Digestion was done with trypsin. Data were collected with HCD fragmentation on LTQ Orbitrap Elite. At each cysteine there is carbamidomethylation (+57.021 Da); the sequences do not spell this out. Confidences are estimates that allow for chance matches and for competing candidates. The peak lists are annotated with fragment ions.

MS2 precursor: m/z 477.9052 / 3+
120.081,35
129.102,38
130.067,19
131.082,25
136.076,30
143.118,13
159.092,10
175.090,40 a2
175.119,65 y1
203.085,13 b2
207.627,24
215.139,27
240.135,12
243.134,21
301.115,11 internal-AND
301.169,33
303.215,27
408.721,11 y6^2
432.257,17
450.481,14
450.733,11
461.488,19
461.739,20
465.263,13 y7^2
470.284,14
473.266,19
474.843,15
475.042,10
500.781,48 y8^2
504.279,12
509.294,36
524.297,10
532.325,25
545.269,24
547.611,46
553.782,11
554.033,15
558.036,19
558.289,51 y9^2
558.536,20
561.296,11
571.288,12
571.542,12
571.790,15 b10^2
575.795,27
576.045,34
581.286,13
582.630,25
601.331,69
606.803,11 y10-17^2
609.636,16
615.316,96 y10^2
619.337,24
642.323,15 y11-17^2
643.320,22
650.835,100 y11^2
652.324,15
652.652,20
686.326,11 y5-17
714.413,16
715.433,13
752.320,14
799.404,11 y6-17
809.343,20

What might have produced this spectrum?
MANDAILQERDR [almost certain, 99%]